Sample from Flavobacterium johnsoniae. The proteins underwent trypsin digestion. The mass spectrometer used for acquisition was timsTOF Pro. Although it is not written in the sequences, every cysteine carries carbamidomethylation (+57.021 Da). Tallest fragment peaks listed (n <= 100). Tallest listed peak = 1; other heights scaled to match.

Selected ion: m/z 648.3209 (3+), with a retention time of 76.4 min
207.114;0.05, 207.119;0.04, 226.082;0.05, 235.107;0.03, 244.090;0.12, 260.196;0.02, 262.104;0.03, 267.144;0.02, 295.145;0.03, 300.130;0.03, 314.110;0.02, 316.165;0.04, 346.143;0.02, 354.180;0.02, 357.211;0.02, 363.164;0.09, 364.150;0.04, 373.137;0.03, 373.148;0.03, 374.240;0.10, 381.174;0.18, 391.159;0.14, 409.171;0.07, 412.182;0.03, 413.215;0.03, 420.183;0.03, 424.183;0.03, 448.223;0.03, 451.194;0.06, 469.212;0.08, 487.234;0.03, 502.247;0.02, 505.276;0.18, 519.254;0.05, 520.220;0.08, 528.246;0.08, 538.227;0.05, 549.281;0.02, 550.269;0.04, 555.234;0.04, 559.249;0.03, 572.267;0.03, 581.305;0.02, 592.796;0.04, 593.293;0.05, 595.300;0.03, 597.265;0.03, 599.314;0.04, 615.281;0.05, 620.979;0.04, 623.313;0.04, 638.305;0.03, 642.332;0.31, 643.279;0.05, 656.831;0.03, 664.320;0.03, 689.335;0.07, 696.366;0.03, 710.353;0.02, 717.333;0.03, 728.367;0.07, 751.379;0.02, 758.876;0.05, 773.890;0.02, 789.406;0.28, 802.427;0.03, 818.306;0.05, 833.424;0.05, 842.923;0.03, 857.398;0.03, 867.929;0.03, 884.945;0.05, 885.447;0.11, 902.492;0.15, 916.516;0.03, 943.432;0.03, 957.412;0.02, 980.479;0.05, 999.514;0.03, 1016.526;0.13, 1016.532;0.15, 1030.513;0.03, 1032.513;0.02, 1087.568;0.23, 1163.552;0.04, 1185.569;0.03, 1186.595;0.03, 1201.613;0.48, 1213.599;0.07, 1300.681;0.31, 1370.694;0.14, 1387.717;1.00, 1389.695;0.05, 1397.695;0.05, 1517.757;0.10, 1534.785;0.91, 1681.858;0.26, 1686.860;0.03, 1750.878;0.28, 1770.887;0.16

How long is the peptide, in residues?
Number of residues: 17.

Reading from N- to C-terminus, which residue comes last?
K, that is, lysine.

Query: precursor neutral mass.
Result 1941.941 Da; calc: (m/z − 1.00728) × 3.

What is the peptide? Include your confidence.
SSSFFSVNANLFHMNLK
Est. probability: 99%

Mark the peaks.
207.114	internal-SF-CO
235.107	internal-SF
244.090	b3-H2O
260.196	y2
262.104	b3
295.145	internal-FF
300.130	internal-NAN
357.211	y3-NH3
374.240	y3
381.174	a4
391.159	b4-H2O
409.171	b4
413.215	internal-NANL
505.276	y4
538.227	b5-H2O
592.796	y10-NH3 2+
593.293	y10-NH3 2+ isotope
615.281	a6
642.332	y5
643.279	b6
789.406	y6
884.945	y15 2+
885.447	y15 2+ isotope
902.492	y7
999.514	y8-NH3
1016.532	y8
1087.568	y9
1201.613	y10
1300.681	y11
1370.694	y12-NH3
1387.717	y12
1517.757	y13-NH3
1534.785	y13
1681.858	y14
1750.878	y15-H2O

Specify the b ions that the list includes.
b3, b4 and b6.

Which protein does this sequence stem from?
Outer membrane receptor proteins, mostly Fe transport (SAMN05444388_101690, A0A1M5H4G5), residues 686 to 702.

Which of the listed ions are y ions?
y2, y3, y4, y5, y6, y7, y8, y9, y10, y11, y12, y13, y14 and y15.